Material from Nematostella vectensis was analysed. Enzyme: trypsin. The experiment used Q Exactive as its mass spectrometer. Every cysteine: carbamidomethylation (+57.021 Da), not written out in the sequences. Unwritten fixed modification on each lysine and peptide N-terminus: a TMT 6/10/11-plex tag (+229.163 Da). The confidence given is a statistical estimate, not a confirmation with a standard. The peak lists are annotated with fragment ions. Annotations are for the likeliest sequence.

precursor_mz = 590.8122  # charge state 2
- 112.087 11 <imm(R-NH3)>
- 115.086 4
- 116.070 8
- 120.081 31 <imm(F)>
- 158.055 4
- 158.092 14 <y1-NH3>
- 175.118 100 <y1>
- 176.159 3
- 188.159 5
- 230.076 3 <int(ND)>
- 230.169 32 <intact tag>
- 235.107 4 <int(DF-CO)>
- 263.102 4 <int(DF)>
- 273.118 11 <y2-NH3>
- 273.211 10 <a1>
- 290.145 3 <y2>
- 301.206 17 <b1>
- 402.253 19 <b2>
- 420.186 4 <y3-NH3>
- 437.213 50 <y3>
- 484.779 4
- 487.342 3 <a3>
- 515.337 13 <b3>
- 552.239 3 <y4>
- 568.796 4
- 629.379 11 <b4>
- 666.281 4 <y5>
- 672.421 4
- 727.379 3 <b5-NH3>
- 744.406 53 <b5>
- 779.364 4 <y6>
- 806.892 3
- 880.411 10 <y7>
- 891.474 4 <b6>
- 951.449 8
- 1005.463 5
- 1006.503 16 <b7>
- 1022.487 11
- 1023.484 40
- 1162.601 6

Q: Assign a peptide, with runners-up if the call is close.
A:
- ATLNDFDR 0.99

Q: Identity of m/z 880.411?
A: Assignment for m/z 880.411: y7, i.e. the last 7 residues (TLNDFDR), charge 1+.

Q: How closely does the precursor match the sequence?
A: The calculated value is m/z 590.8116, and the resulting error is +1.0 ppm.